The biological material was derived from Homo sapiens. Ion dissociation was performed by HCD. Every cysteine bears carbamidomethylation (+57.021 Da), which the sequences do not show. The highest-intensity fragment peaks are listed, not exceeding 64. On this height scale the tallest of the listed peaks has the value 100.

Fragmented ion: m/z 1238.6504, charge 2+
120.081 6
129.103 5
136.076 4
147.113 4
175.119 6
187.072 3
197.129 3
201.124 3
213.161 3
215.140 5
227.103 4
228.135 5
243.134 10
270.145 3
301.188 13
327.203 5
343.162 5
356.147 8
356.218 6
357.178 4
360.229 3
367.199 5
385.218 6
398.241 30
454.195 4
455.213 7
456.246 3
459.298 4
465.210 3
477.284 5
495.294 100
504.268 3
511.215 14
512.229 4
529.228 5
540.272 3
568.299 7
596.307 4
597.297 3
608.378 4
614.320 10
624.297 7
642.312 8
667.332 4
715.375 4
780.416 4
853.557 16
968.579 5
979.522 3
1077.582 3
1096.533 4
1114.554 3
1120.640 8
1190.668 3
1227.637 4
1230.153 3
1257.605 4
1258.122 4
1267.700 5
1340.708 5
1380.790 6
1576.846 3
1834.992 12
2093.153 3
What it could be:
1) EGLDGGLPEEVLFGNLDLLPPPGK, very likely
Formula: C113H178N26O36
Calculated mass: 2475.2897 Da
Precursor mass error: -1.4 ppm
Bonds covered: 11 of 23
Protein: Cell cycle and apoptosis regulator protein 2 (CCAR2, Q8N163)
Observed mass: 2475.286 Da
Order taken from the database: E1-G2, L3-G6, P8-V11, G14-L18, P22-G23
Peak labels: 147.11 [y1] | 301.19 [y3] | 398.24 [y4] | 495.29 [y5] | 608.38 [y6] | 1120.64 [y11] | 1267.70 [y12] | 1380.79 [y13] | 1834.99 [y17] | 187.07 [b2] | 529.23 [b6] | 642.31 [b7] | 129.10 [y1-H2O] | 454.20 [b5-H2O] | 511.22 [b6-H2O] | 624.30 [b7-H2O] | 614.32 [a7] | 1230.15 [precursor-NH3++] | 213.16 [internal-VL] | 227.10 [internal-PE] | 228.14 [internal-NL] | 343.16 [internal-NLD] | 356.15 [internal-PEE] | 360.23 [internal-VLF] | 455.21 [internal-PEEV] | 456.25 [internal-NLDL] | 568.30 [internal-PEEVL] | 120.08 [immonium F]